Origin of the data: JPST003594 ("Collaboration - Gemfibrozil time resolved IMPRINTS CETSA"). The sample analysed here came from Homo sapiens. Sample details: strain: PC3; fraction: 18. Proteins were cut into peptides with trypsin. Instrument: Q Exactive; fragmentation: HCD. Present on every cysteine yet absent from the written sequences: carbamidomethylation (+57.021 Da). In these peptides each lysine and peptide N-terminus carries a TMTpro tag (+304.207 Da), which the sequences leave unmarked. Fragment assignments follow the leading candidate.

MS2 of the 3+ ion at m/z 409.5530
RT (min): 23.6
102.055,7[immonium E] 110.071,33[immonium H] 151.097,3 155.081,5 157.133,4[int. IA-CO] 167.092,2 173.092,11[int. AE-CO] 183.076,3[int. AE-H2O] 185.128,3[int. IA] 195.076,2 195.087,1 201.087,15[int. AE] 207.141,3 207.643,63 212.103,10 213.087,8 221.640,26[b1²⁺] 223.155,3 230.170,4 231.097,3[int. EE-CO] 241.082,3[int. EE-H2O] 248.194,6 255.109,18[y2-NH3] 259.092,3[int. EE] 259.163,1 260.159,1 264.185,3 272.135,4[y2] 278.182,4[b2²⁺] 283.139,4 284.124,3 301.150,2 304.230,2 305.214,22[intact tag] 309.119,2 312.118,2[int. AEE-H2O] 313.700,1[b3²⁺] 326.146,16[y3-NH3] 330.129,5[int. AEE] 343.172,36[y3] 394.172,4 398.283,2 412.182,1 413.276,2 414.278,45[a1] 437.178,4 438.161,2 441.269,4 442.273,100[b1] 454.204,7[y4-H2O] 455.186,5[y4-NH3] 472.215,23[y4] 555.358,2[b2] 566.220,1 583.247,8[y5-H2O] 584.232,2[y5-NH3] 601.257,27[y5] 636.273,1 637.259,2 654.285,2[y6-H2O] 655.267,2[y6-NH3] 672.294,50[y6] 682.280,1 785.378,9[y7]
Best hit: HIAEEAD[-18.0106]R [85%]
Calculated monoisotopic mass: 1225.6376 Da
Mass error: -0.3 ppm
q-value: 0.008
Neutral mass: 1225.637 Da